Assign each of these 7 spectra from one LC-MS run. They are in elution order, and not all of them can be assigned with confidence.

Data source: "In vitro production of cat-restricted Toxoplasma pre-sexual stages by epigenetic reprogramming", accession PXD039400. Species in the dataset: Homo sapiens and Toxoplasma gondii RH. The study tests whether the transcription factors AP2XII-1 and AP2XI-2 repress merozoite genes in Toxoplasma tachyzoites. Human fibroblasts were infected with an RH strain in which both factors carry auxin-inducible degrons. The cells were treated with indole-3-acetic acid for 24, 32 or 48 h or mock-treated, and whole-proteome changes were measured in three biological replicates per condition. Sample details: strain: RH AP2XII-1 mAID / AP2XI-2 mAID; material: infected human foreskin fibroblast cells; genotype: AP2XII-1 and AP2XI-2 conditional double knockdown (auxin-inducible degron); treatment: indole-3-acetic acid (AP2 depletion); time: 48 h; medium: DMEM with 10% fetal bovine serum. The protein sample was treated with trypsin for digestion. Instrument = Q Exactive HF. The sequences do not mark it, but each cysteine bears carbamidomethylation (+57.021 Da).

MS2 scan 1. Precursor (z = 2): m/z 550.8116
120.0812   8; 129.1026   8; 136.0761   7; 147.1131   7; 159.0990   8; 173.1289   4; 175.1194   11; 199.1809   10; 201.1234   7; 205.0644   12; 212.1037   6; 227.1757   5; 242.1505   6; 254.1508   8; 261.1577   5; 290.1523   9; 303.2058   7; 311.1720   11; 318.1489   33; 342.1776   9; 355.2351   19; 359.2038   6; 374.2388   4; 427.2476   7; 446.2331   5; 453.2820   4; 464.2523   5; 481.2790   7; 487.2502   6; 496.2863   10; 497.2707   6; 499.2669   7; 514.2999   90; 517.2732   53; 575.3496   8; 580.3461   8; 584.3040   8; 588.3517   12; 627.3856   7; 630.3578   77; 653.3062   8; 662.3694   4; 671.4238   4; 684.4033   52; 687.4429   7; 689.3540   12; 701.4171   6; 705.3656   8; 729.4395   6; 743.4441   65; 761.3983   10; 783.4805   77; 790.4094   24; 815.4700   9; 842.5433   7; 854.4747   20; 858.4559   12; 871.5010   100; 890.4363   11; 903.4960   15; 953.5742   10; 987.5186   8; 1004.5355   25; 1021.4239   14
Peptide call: M[+15.9949]GLVGLPNVGK
Probability correct: 0.99
Fragment matches:
120.0812   8 "?"; 129.1026   8 "y1-H2O"; 136.0761   7 "?"; 147.1131   7 "y1"; 159.0990   8 "?"; 173.1289   4 "?"; 175.1194   11 "?"; 199.1809   10 "?"; 201.1234   7 "?"; 205.0644   12 "b2"; 212.1037   6 "?"; 227.1757   5 "?"; 242.1505   6 "?"; 254.1508   8 "b3-CH4SO"; 261.1577   5 "?"; 290.1523   9 "a3"; 303.2058   7 "y3"; 311.1720   11 "PNV internal"; 318.1489   33 "b3"; 342.1776   9 "?"; 355.2351   19 "?"; 359.2038   6 "?"; 374.2388   4 "?"; 427.2476   7 "?"; 446.2331   5 "?"; 453.2820   4 "?"; 464.2523   5 "?"; 481.2790   7 "?"; 487.2502   6 "?"; 496.2863   10 "?"; 497.2707   6 "y5-NH3"; 499.2669   7 "?"; 514.2999   90 "y5"; 517.2732   53 "?"; 575.3496   8 "?"; 580.3461   8 "?"; 584.3040   8 "?"; 588.3517   12 "?"; 627.3856   7 "y6"; 630.3578   77 "?"; 653.3062   8 "?"; 662.3694   4 "?"; 671.4238   4 "?"; 684.4033   52 "y7"; 687.4429   7 "?"; 689.3540   12 "?"; 701.4171   6 "?"; 705.3656   8 "?"; 729.4395   6 "?"; 743.4441   65 "?"; 761.3983   10 "?"; 783.4805   77 "y8"; 790.4094   24 "?"; 815.4700   9 "?"; 842.5433   7 "?"; 854.4747   20 "?"; 858.4559   12 "?"; 871.5010   100 "?"; 890.4363   11 "?"; 903.4960   15 "?"; 953.5742   10 "y10"; 987.5186   8 "?"; 1004.5355   25 "?"; 1021.4239   14 "?"

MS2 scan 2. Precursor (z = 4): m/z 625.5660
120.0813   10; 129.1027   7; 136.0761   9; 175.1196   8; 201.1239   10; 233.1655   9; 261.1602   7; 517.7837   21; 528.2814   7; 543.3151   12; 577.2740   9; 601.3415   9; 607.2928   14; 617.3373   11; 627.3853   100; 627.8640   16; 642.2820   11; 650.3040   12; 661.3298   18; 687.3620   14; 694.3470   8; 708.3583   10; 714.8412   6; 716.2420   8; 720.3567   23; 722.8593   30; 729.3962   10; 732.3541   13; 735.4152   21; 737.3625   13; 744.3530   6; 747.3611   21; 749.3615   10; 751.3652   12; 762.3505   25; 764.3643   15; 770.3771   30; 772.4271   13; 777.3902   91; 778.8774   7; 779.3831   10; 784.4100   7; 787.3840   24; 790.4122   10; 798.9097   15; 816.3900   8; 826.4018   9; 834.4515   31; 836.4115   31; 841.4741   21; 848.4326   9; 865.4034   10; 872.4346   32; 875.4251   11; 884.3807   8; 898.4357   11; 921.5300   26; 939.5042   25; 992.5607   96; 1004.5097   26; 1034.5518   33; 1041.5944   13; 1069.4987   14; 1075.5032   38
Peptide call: EAGAGGLSIAVEGPSKAEITFDDHK
Probability correct: 0.90
Fragment matches:
120.0813   10 "imm(F)"; 129.1027   7 "y1-H2O"; 136.0761   9 "?"; 175.1196   8 "?"; 201.1239   10 "?"; 233.1655   9 "?"; 261.1602   7 "?"; 517.7837   21 "?"; 528.2814   7 "?"; 543.3151   12 "?"; 577.2740   9 "?"; 601.3415   9 "?"; 607.2928   14 "?"; 617.3373   11 "?"; 627.3853   100 "?"; 627.8640   16 "?"; 642.2820   11 "?"; 650.3040   12 "?"; 661.3298   18 "?"; 687.3620   14 "?"; 694.3470   8 "y12 2+"; 708.3583   10 "?"; 714.8412   6 "?"; 716.2420   8 "?"; 720.3567   23 "?"; 722.8593   30 "y13 2+"; 729.3962   10 "?"; 732.3541   13 "?"; 735.4152   21 "?"; 737.3625   13 "?"; 744.3530   6 "?"; 747.3611   21 "?"; 749.3615   10 "?"; 751.3652   12 "?"; 762.3505   25 "y6"; 764.3643   15 "?"; 770.3771   30 "?"; 772.4271   13 "?"; 777.3902   91 "?"; 778.8774   7 "y14-NH3 2+"; 779.3831   10 "y14-NH3 2+ isotope"; 784.4100   7 "?"; 787.3840   24 "y14 2+"; 790.4122   10 "?"; 798.9097   15 "?"; 816.3900   8 "?"; 826.4018   9 "?"; 834.4515   31 "?"; 836.4115   31 "?"; 841.4741   21 "?"; 848.4326   9 "?"; 865.4034   10 "?"; 872.4346   32 "y16 2+"; 875.4251   11 "y7"; 884.3807   8 "?"; 898.4357   11 "?"; 921.5300   26 "?"; 939.5042   25 "?"; 992.5607   96 "?"; 1004.5097   26 "?"; 1034.5518   33 "?"; 1041.5944   13 "?"; 1069.4987   14 "?"; 1075.5032   38 "y9"

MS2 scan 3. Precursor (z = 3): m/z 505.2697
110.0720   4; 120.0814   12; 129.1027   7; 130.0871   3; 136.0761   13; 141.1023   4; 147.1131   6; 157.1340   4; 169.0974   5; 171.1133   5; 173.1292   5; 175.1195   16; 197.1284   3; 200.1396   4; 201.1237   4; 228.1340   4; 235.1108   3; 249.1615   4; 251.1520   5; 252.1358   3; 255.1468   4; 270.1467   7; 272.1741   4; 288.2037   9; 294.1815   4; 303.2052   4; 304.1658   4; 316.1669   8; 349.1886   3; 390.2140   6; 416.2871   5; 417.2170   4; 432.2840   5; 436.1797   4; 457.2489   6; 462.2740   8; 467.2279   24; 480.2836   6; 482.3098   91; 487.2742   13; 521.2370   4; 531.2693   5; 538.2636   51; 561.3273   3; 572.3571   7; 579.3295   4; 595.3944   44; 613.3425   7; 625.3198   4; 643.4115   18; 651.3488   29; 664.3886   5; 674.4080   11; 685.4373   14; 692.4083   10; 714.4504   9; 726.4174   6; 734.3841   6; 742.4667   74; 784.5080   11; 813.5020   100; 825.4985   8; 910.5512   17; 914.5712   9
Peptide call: LALTTAEYLAYER
Probability correct: 0.90
Fragment matches:
110.0720   4 "?"; 120.0814   12 "?"; 129.1027   7 "?"; 130.0871   3 "?"; 136.0761   13 "imm(Y)"; 141.1023   4 "?"; 147.1131   6 "?"; 157.1340   4 "a2"; 169.0974   5 "?"; 171.1133   5 "?"; 173.1292   5 "?"; 175.1195   16 "y1"; 197.1284   3 "?"; 200.1396   4 "?"; 201.1237   4 "?"; 228.1340   4 "?"; 235.1108   3 "?"; 249.1615   4 "?"; 251.1520   5 "?"; 252.1358   3 "?"; 255.1468   4 "?"; 270.1467   7 "?"; 272.1741   4 "?"; 288.2037   9 "?"; 294.1815   4 "?"; 303.2052   4 "?"; 304.1658   4 "y2"; 316.1669   8 "?"; 349.1886   3 "?"; 390.2140   6 "?"; 416.2871   5 "?"; 417.2170   4 "?"; 432.2840   5 "?"; 436.1797   4 "?"; 457.2489   6 "?"; 462.2740   8 "?"; 467.2279   24 "y3"; 480.2836   6 "?"; 482.3098   91 "?"; 487.2742   13 "?"; 521.2370   4 "y4-NH3"; 531.2693   5 "?"; 538.2636   51 "y4"; 561.3273   3 "?"; 572.3571   7 "?"; 579.3295   4 "?"; 595.3944   44 "?"; 613.3425   7 "?"; 625.3198   4 "?"; 643.4115   18 "?"; 651.3488   29 "y5"; 664.3886   5 "?"; 674.4080   11 "?"; 685.4373   14 "?"; 692.4083   10 "?"; 714.4504   9 "?"; 726.4174   6 "?"; 734.3841   6 "?"; 742.4667   74 "?"; 784.5080   11 "?"; 813.5020   100 "?"; 825.4985   8 "?"; 910.5512   17 "?"; 914.5712   9 "?"

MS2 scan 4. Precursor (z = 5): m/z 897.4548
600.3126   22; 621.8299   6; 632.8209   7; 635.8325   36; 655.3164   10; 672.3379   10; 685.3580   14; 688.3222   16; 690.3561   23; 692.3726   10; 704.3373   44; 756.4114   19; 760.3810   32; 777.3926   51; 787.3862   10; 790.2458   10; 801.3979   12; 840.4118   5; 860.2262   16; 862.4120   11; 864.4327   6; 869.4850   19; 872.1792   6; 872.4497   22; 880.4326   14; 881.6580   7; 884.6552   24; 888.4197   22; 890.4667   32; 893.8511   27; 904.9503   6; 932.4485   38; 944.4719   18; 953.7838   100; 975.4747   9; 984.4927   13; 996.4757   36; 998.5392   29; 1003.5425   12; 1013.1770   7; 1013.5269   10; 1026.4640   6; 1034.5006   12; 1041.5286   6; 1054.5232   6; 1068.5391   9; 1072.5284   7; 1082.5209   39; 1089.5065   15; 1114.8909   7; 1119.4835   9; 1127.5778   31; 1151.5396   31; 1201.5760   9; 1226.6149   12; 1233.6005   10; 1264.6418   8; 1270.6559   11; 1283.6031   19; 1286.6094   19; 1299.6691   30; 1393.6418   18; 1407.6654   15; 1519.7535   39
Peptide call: ALNDHHVLLEGALLKPNM[+15.9949]VTHGSDCPKPASHEEIAFYTVR
Probability correct: 0.90
Fragment matches:
600.3126   22 "b11 2+"; 621.8299   6 "?"; 632.8209   7 "y10 2+"; 635.8325   36 "b12 2+"; 655.3164   10 "?"; 672.3379   10 "?"; 685.3580   14 "y5"; 688.3222   16 "b6"; 690.3561   23 "?"; 692.3726   10 "b13 2+"; 704.3373   44 "?"; 756.4114   19 "y6"; 760.3810   32 "y13 2+"; 777.3926   51 "?"; 787.3862   10 "b7"; 790.2458   10 "?"; 801.3979   12 "?"; 840.4118   5 "?"; 860.2262   16 "?"; 862.4120   11 "?"; 864.4327   6 "y15-NH3 2+"; 869.4850   19 "y7"; 872.1792   6 "?"; 872.4497   22 "?"; 880.4326   14 "?"; 881.6580   7 "?"; 884.6552   24 "p-CH4SO 5+"; 888.4197   22 "?"; 890.4667   32 "?"; 893.8511   27 "p-H2O 5+"; 904.9503   6 "?"; 932.4485   38 "?"; 944.4719   18 "y16-NH3 2+"; 953.7838   100 "y25 3+"; 975.4747   9 "?"; 984.4927   13 "?"; 996.4757   36 "y26 3+"; 998.5392   29 "y8"; 1003.5425   12 "?"; 1013.1770   7 "?"; 1013.5269   10 "?"; 1026.4640   6 "?"; 1034.5006   12 "?"; 1041.5286   6 "?"; 1054.5232   6 "?"; 1068.5391   9 "?"; 1072.5284   7 "?"; 1082.5209   39 "y19 2+"; 1089.5065   15 "?"; 1114.8909   7 "?"; 1119.4835   9 "?"; 1127.5778   31 "y9"; 1151.5396   31 "?"; 1201.5760   9 "y21 2+"; 1226.6149   12 "?"; 1233.6005   10 "?"; 1264.6418   8 "y10"; 1270.6559   11 "b12"; 1283.6031   19 "?"; 1286.6094   19 "?"; 1299.6691   30 "?"; 1393.6418   18 "?"; 1407.6654   15 "?"; 1519.7535   39 "y13"

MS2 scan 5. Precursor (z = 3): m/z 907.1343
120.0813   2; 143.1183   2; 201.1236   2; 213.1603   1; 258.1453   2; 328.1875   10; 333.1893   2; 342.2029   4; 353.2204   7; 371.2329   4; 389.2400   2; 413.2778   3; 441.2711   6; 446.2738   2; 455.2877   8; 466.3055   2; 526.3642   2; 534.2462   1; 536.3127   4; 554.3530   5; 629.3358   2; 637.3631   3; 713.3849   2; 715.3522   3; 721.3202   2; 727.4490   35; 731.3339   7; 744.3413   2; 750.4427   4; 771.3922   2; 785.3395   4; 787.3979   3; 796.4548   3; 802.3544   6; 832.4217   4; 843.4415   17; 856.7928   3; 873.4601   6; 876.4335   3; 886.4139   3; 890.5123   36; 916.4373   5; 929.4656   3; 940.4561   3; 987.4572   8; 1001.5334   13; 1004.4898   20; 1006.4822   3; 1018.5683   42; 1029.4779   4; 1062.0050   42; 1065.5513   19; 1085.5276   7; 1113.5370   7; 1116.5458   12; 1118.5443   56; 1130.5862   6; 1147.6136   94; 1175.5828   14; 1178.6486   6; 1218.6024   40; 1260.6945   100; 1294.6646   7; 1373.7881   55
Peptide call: GIISILDEECLRPGEATDLTFLEK
Probability correct: 0.90
Fragment matches:
120.0813   2 "imm(F)"; 143.1183   2 "a2"; 201.1236   2 "?"; 213.1603   1 "?"; 258.1453   2 "y2-H2O"; 328.1875   10 "?"; 333.1893   2 "?"; 342.2029   4 "ILD internal"; 353.2204   7 "b4-H2O"; 371.2329   4 "b4"; 389.2400   2 "y3"; 413.2778   3 "?"; 441.2711   6 "?"; 446.2738   2 "?"; 455.2877   8 "?"; 466.3055   2 "b5-H2O"; 526.3642   2 "?"; 534.2462   1 "?"; 536.3127   4 "y4"; 554.3530   5 "?"; 629.3358   2 "?"; 637.3631   3 "y5"; 713.3849   2 "?"; 715.3522   3 "?"; 721.3202   2 "?"; 727.4490   35 "?"; 731.3339   7 "?"; 744.3413   2 "?"; 750.4427   4 "y6"; 771.3922   2 "?"; 785.3395   4 "?"; 787.3979   3 "?"; 796.4548   3 "?"; 802.3544   6 "?"; 832.4217   4 "?"; 843.4415   17 "?"; 856.7928   3 "?"; 873.4601   6 "?"; 876.4335   3 "?"; 886.4139   3 "?"; 890.5123   36 "?"; 916.4373   5 "?"; 929.4656   3 "?"; 940.4561   3 "?"; 987.4572   8 "?"; 1001.5334   13 "?"; 1004.4898   20 "y17 2+"; 1006.4822   3 "?"; 1018.5683   42 "?"; 1029.4779   4 "?"; 1062.0050   42 "y18 2+"; 1065.5513   19 "?"; 1085.5276   7 "?"; 1113.5370   7 "?"; 1116.5458   12 "?"; 1118.5443   56 "y19 2+"; 1130.5862   6 "?"; 1147.6136   94 "?"; 1175.5828   14 "?"; 1178.6486   6 "?"; 1218.6024   40 "y21 2+"; 1260.6945   100 "?"; 1294.6646   7 "?"; 1373.7881   55 "?"
Likely co-fragmented peptide: VLDILLEQYPALITGR [z=2] - 213.1603 (b2) | 328.1875 (b3) | 333.1893 (y3) | 441.2711 (b4) | 446.2738 (y4) | 554.3530 (b5) | 727.4490 (y7) | 890.5123 (y8) | 1018.5683 (y9) | 1147.6136 (y10) | 1260.6945 (y11) | 1373.7881 (y12)

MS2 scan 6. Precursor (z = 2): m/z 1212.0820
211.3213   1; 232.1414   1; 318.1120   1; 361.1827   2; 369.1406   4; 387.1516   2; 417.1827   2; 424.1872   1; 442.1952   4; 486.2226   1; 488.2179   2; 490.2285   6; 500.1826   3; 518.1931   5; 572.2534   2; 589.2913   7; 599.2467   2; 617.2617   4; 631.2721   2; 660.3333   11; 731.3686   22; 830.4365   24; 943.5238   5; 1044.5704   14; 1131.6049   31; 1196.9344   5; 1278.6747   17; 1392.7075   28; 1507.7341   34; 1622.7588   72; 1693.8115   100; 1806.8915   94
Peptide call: EAADMVLADDNFSTIVAAVEEGR
Probability correct: 0.99
Fragment matches:
211.3213   1 "?"; 232.1414   1 "y2"; 318.1120   1 "ADM internal"; 361.1827   2 "y3"; 369.1406   4 "b4-H2O"; 387.1516   2 "b4"; 417.1827   2 "ADMV internal"; 424.1872   1 "?"; 442.1952   4 "?"; 486.2226   1 "?"; 488.2179   2 "?"; 490.2285   6 "y4"; 500.1826   3 "b5-H2O"; 518.1931   5 "b5"; 572.2534   2 "?"; 589.2913   7 "y5"; 599.2467   2 "b6-H2O"; 617.2617   4 "b6"; 631.2721   2 "?"; 660.3333   11 "y6"; 731.3686   22 "y7"; 830.4365   24 "y8"; 943.5238   5 "y9"; 1044.5704   14 "y10"; 1131.6049   31 "y11"; 1196.9344   5 "?"; 1278.6747   17 "y12"; 1392.7075   28 "y13"; 1507.7341   34 "y14"; 1622.7588   72 "y15"; 1693.8115   100 "y16"; 1806.8915   94 "y17"

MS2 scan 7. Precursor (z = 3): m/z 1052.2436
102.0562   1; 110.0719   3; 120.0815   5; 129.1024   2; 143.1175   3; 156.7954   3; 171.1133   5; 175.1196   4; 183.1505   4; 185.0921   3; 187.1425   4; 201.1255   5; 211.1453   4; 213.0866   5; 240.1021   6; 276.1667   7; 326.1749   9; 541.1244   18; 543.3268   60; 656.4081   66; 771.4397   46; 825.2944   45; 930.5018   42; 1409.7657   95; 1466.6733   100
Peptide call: GIIDSPIVLTIYATQCPDLSLIDLPGITR
Probability correct: 0.60
Lower-ranked matches: another sequence or form [0.40]
Fragment matches:
102.0562   1 "?"; 110.0719   3 "?"; 120.0815   5 "?"; 129.1024   2 "?"; 143.1175   3 "a2"; 156.7954   3 "?"; 171.1133   5 "b2"; 175.1196   4 "y1"; 183.1505   4 "?"; 185.0921   3 "?"; 187.1425   4 "?"; 201.1255   5 "?"; 211.1453   4 "?"; 213.0866   5 "?"; 240.1021   6 "?"; 276.1667   7 "y2"; 326.1749   9 "PDL internal"; 541.1244   18 "?"; 543.3268   60 "y5"; 656.4081   66 "y6"; 771.4397   46 "y7"; 825.2944   45 "?"; 930.5018   42 "?"; 1409.7657   95 "?"; 1466.6733   100 "?"